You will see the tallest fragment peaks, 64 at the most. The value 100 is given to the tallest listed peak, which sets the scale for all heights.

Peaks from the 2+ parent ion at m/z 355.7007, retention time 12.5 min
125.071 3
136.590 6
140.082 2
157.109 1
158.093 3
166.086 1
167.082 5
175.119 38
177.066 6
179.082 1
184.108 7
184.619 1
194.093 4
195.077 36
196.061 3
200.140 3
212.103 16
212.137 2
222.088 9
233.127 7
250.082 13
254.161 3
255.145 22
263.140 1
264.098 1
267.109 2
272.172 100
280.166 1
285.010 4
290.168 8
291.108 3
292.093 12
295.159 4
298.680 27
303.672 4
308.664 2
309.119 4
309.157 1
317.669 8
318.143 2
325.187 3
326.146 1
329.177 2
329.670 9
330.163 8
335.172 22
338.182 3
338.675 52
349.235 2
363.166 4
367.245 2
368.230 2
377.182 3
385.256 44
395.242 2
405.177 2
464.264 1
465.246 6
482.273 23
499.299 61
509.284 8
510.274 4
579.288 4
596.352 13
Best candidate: GPGNIPR (weak, 60%); alternatively GGPNIPR (very weak, 30%)
Two adjacent residues could be the other way round.
Annotation under the best match:
- 175.12: y1
- 272.17: y2
- 385.26: y3
- 499.30: y4
- 212.10: b3
- 326.15: b4
- 157.11: y1-H2O
- 158.09: y1-NH3
- 254.16: y2-H2O
- 255.15: y2-NH3
- 367.25: y3-H2O
- 368.23: y3-NH3
- 482.27: y4-NH3
- 194.09: b3-H2O
- 309.12: b4-NH3
- 184.11: a3
- 325.19: int(NIP)

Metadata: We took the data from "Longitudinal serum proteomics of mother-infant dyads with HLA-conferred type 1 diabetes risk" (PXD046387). The sample under study is from Homo sapiens. Recorded for this sample: material: serum; clinical group: HLA-conferred type 1 diabetes risk; time: time of delivery. Cleaved with trypsin. Instrument: Q Exactive HF; fragmentation: HCD.